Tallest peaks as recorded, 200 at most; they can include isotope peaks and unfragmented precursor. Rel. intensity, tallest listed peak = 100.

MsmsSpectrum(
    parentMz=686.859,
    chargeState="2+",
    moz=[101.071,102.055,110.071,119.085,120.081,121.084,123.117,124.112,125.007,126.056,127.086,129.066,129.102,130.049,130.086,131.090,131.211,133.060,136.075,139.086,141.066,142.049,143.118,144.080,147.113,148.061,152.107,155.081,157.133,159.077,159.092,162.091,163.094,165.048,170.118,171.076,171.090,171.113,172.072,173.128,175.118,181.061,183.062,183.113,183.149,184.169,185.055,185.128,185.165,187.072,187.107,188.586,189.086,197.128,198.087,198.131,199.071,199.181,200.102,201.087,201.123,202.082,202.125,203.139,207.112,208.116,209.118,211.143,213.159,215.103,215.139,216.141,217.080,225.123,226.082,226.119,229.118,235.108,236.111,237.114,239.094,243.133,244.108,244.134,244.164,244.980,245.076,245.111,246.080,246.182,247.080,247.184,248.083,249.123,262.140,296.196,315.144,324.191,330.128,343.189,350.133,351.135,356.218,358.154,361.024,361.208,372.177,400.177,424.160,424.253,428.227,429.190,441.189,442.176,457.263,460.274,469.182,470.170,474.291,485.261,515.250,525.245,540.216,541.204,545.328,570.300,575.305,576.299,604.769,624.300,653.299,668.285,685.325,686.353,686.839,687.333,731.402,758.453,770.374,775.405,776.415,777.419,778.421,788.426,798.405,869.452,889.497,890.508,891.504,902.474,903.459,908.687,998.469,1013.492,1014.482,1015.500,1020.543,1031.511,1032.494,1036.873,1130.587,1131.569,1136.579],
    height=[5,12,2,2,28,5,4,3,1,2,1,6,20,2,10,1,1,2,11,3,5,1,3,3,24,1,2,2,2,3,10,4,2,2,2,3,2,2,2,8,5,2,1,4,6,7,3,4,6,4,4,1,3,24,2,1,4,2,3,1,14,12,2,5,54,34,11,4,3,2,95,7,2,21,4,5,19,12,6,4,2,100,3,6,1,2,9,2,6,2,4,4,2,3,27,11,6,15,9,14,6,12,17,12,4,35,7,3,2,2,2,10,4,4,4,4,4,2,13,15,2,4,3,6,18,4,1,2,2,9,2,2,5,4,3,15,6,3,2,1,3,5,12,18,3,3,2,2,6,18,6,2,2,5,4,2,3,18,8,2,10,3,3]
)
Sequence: ELVENGWAIVN[Deamidated]K
Certainty: almost certain
Could also be: none close
Molecular formula: C62H97N15O20
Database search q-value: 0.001
From protein: Endonuclease LCL3 (DASC09_028880, A0AAV5QN32)
Protein positions: 843-854
Neutral mass: 1371.703 Da
Peaks accounted for:
147.113,y1
262.140,y2
361.208,y3
474.291,y4
545.328,y5
731.402,y6
788.426,y7
902.474,y8
1031.511,y9
1130.587,y10
243.133,b2
129.102,y1-H2O
130.086,y1-NH3
457.263,y4-NH3
1013.492,y9-H2O
1014.482,y9-NH3
225.123,b2-H2O
324.191,b3-H2O
624.300,b6-H2O
102.055,a1
215.139,a2
157.133,internal AI-CO
172.072,internal NG
185.128,internal AI
185.165,internal LV-CO
187.107,internal VN[Deamidated]-CO
201.123,internal VE-CO
213.159,internal LV
215.103,internal VN[Deamidated]
229.118,internal VE
244.108,internal GW
315.144,internal GWA
428.227,internal GWAI
429.190,internal NGWA
159.092,immonium W
131.090,y1-NH3 13C
202.125,internal VE-CO 13C
216.141,a2 13C

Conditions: The biological material was derived from Saccharomycopsis capsularis. The sample was digested using trypsin. Analysis was carried out on Q Exactive. The peak lists were processed by MaxQuant, which moves fragments of known charge to their 1+ m/z.